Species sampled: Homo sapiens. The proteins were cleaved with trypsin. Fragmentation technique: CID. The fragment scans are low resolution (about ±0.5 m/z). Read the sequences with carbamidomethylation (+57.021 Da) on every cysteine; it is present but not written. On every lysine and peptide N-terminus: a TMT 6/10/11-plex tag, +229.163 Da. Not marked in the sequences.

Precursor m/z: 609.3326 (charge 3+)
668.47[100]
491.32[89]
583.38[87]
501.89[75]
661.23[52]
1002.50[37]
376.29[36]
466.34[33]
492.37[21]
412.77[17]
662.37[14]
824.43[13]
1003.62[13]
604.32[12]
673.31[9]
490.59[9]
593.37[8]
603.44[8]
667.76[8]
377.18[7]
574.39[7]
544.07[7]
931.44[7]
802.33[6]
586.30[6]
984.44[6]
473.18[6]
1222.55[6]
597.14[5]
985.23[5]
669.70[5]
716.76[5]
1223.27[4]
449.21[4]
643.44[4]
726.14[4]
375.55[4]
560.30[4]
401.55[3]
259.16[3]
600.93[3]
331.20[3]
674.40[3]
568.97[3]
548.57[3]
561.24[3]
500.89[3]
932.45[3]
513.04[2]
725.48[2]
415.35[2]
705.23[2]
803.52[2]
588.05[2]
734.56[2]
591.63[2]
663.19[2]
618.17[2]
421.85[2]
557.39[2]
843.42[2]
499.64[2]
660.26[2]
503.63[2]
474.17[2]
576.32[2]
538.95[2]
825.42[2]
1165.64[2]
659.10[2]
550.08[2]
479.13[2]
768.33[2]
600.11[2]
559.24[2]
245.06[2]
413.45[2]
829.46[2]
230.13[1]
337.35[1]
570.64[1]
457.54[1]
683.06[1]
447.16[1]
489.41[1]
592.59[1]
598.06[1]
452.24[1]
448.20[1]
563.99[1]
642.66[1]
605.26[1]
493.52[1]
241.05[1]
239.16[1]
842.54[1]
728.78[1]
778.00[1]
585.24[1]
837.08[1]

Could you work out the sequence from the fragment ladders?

Neutral mass 1824.976 Da (precursor m/z 609.3326, 3+).

y series read C-terminus first; origin at water plus a proton (19.018):
y1 376.29: +357.27 = K(+229.16)
y2 491.32: +115.03 = D
y3 604.32: +113.00 = L/I
y4 661.23: +56.91 = G
y5 824.43: +163.20 = Y
Last y -> MH+ (whole peptide): 1001.55 = an open gap

b series (read from the N-terminus; start 1.007, a proton):
b ion 560.30: +559.29 = an open gap
b ion 673.31: +113.01 = L/I
b ion 802.33: +129.02 = E
b ion 931.44: +129.11 = E
b ion 1002.50: +71.06 = A
b ion 1222.55: +220.05 = a gap (could be G + Y, in either order)
MH+ minus water minus the last b ion: 585.42 = an open gap

That gives [559.29 Da]LEEAYGLDK; these steps do not settle the rest. I and L are not distinguished.

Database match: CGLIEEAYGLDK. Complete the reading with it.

The gap of 559.29 is (+229.16)-C(+57.02)GL, calculated 559.299.
The peptide's calculated mass is 1824.970 Da.

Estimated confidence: 99%
Ion assignments: y4++ 331.20, y1+ 376.29, y1+ iso1 377.18, y5++ 412.77, b6++ 466.34, y2-H2O+ 473.18, y2-H2O+ iso1 474.17, y2+ 491.32, y2+ iso1 492.37, b7++ 501.89, b3+ 560.30, b8++ 583.38, y3-H2O+ 586.30, y3+ 604.32, y3+ iso1 605.26, y4-H2O+ 643.44, y4+ 661.23, y4+ iso1 662.37, b10++ 668.47, b4+ 673.31, b4+ iso1 674.40, b5+ 802.33, b5+ iso1 803.52, y5+ 824.43, y5+ iso1 825.42, b6+ 931.44, b6+ iso1 932.45, b7-H2O+ 984.44, b7+ 1002.50, b7+ iso1 1003.62, b9+ 1222.55